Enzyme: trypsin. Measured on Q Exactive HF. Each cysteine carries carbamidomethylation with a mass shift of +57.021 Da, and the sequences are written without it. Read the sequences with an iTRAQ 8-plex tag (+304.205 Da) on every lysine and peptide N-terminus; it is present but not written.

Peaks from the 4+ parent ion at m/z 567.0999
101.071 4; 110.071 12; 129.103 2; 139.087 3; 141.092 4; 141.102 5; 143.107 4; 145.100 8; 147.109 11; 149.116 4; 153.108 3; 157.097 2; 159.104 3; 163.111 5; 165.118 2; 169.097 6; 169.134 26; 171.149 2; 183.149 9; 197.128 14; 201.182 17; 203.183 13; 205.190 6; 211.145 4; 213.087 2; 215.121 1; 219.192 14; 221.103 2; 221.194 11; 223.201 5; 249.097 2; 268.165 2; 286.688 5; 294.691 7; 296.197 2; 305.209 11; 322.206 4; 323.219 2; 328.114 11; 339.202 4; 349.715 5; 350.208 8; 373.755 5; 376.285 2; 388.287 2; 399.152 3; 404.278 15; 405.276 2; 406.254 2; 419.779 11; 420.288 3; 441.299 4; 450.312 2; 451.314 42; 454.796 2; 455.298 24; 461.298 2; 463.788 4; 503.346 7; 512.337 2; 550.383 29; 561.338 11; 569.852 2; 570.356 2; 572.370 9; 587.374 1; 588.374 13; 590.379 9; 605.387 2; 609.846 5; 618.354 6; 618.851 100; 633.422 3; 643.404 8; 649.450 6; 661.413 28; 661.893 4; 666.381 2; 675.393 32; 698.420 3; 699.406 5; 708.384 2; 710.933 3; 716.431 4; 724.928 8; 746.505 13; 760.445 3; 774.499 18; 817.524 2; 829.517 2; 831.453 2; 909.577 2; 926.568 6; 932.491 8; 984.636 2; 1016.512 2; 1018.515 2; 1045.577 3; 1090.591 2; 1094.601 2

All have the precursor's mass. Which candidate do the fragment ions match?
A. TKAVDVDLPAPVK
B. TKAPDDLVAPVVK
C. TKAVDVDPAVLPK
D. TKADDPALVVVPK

Best fit: B
The b and y ions that match come to 5 for A, 13 for B, 4 for C and 8 for D.

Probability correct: 0.99
Annotated peaks: 268.17 = internal VAP, 296.20 = internal PVV, 305.21 = tag ion, 328.11 = internal PDD, 373.76 = y4^2+, 406.25 = b1, 419.78 = b2^2+, 451.31 = y1, 455.30 = b3^2+, 550.38 = y2, 561.34 = b5^2+, 609.85 = b6-H2O^2+, 618.85 = b6^2+, 649.45 = y3, 666.38 = b7-H2O^2+, 675.39 = b7^2+, 724.93 = b8^2+, 746.51 = y4, 760.45 = b9^2+